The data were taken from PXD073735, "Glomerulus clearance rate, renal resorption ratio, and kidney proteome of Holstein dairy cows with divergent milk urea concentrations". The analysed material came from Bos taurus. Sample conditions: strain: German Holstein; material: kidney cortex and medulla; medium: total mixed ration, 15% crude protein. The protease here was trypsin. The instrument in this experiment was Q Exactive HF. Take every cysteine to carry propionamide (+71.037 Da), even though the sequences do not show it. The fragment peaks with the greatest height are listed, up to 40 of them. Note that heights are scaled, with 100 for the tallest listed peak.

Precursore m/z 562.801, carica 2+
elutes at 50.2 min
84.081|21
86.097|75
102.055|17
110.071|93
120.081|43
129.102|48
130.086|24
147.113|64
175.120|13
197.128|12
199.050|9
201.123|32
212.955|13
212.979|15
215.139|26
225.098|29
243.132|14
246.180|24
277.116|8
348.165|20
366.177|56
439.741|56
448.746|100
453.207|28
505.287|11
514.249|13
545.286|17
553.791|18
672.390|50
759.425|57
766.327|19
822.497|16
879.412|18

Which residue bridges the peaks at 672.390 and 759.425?
It works out to 87.035, which fits serine (S) (residue mass 87.032).

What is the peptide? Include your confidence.
DLHSPSEIVK 99%

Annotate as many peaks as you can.
147.113 y1, 246.180 y2, 672.390 y6, 759.425 y7, 448.746 y8++, 505.287 y9++, 366.177 b3, 453.207 b4, 766.327 b7, 879.412 b8, 129.102 y1-H2O, 130.086 y1-NH3, 439.741 y8-H2O++, 348.165 b3-H2O, 201.123 a2, 553.791 prec-H2O++, 215.139 int(EI-CO), 225.098 int(HS), 243.132 int(EI), 84.081 immonium K-NH3, 86.097 immonium L/I, 102.055 immonium E, 110.071 immonium H

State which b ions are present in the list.
b3, b4, b7 and b8.